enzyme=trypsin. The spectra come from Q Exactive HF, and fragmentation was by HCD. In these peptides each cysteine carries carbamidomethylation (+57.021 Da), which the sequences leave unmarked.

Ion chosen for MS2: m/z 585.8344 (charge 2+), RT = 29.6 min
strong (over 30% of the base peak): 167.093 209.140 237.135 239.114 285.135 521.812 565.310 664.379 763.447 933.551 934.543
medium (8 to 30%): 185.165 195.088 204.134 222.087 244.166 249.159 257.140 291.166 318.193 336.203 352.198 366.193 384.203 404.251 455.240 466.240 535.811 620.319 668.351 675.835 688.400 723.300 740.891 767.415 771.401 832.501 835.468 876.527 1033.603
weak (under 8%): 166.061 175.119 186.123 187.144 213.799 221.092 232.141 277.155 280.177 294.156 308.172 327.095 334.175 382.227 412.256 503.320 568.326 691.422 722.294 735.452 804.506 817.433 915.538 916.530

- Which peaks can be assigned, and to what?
  204.134 [y2 +GK], 291.166 [y3 +S], 404.251 [y4 +L], 503.320 [y5 +V], 688.400 [y7 +GQ], 835.468 [y8 +F], 934.543 [y9 +V], 1033.603 [y10 +V], 237.135 [b2 +HV], 336.203 [b3 +V], 668.351 [b6 +FGQ], 767.415 [b7 +V], 186.123 [y2-H2O], 916.530 [y9-H2O], 318.193 [b3-H2O], 209.140 [a2]

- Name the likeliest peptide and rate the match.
  HVVFGQVLSGK - almost certain

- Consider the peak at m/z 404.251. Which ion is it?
  Identity of m/z 404.251: y4 - the last 4 residues (LSGK), charge 1+.